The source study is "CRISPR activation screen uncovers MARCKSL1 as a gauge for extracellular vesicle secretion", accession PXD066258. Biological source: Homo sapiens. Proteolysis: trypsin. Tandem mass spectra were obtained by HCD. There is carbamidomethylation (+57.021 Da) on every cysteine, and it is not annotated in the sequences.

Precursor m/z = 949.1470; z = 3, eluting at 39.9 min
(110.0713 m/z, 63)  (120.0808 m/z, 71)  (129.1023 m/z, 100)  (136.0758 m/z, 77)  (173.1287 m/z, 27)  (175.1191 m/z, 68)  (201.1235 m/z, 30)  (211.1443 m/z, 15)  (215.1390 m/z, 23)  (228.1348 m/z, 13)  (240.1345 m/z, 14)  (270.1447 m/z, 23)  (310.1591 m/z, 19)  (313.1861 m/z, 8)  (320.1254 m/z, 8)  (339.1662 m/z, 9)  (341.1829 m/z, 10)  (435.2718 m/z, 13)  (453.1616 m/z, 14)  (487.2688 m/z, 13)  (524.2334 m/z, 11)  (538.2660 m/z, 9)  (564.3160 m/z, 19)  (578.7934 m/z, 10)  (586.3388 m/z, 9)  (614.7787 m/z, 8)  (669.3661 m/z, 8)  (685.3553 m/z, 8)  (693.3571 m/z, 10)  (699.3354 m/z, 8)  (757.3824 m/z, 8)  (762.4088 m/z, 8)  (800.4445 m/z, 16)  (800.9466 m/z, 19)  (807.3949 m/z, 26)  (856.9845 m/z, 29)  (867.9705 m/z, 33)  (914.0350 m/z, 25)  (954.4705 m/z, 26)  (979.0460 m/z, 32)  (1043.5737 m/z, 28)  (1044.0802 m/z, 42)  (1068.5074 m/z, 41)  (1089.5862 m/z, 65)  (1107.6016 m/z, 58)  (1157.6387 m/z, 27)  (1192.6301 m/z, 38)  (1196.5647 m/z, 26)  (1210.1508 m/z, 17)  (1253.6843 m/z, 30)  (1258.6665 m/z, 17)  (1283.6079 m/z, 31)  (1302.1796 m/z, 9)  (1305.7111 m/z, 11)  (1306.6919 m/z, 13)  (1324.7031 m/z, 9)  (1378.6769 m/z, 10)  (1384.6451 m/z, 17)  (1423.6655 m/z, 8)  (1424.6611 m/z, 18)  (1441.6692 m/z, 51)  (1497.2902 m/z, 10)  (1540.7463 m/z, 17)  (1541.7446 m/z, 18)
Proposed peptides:
  VKMQVTMSLSSLVGTSQNFNEEFLR, 99%
Mods: none
Elemental formula: C123H201N33O40S2
Calculated monoisotopic mass: 2844.4150 Da
Mass error: +1.5 ppm
Share of listed intensity explained: 36%
Backbone bonds with an ion: 15 of 24
Organism: Homo sapiens
Residues whose order the peaks leave open: V1-Q4, T6-S11, F23-L24
Fragment annotation: immonium F 120.0808, y1 175.1191, b2-NH3 211.1443, internal TMS 320.1254, y3 435.2718, b4 487.2688, y4 564.3160, b5 586.3388, b6-H2O 669.3661, y5 693.3571, y6 807.3949, y7 954.4705, y8 1068.5074, b11 1192.6301, y9 1196.5647, y10 1283.6079, b12 1305.7111, y11 1384.6451, y12-H2O 1423.6655, y12-NH3 1424.6611, y12 1441.6692, y13 1540.7463, y13 isotope 1541.7446